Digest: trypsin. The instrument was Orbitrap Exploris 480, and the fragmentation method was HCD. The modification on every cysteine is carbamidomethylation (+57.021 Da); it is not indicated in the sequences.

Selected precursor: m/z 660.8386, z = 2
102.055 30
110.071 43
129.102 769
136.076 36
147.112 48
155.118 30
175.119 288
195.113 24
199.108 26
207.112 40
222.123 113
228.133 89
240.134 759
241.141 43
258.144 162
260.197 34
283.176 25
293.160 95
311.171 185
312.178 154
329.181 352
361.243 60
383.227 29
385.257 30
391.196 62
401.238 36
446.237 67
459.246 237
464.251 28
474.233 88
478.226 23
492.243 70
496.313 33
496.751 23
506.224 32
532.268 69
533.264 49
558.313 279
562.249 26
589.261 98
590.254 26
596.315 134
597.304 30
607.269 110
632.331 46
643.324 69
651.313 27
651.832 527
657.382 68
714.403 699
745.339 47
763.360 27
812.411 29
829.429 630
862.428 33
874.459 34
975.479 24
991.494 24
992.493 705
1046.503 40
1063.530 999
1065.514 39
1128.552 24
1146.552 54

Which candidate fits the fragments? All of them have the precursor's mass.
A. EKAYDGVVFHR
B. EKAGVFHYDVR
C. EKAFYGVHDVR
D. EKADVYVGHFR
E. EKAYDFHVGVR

Choice A (EKAYDGVVFHR).

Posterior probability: 99%
Labelled peaks: a1 (102.06), imm(H) (110.07), imm(Y) (136.08), y1 (175.12), b2-H2O (240.13), b2 (258.14), b3-H2O (311.17), y2 (312.18), b3 (329.18), y3 (459.25), a4 (464.25), b4-H2O (474.23), internal-KAYD (478.23), b4 (492.24), y8++ (496.75), y9++ (532.27), y4 (558.31), b5-H2O (589.26), y10++ (596.32), b5 (607.27), parent-H2O++ (651.83), y5 (657.38), y6 (714.40), b7 (763.36), y7-NH3 (812.41), y7 (829.43), b8 (862.43), b9-H2O (991.49), y8 (992.49), y9-NH3 (1046.50), y9 (1063.53), b10-H2O (1128.55), b10 (1146.55)